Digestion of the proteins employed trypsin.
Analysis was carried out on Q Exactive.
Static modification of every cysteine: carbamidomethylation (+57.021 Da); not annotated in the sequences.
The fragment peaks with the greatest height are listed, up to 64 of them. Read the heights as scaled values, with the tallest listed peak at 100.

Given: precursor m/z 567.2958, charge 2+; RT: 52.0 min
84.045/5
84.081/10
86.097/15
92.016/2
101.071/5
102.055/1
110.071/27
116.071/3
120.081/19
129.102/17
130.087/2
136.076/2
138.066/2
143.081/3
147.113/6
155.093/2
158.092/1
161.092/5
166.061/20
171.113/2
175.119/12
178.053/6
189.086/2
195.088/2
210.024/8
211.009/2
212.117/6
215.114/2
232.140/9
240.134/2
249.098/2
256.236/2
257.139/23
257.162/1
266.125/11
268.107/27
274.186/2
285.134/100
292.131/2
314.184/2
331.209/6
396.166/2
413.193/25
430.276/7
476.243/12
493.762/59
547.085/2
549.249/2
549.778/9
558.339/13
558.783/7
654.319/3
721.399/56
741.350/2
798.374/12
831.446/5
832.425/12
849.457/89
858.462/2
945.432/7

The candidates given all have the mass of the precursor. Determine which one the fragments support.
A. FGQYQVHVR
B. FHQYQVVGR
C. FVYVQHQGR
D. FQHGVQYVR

Option B, FHQYQVVGR. Matched b and y fragment ions: 3 for A, 10 for B, 3 for C and 6 for D.

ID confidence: confident
Peak labels: y1 175.119, y2 232.140, y3 331.209, y4 430.276, y5 558.339, y6 721.399, y7 849.457, y8^2 493.762, b2 285.134, b3 413.193, y1-NH3 158.092, y2-NH3 215.114, y3-NH3 314.184, y7-NH3 832.425, b3-NH3 396.166, a2 257.139, precursor-NH3^2 558.783, internal HQ 266.125, internal QY 292.131, immonium Q-NH3 84.045, immonium Q 101.071, immonium H 110.071, immonium F 120.081, immonium Y 136.076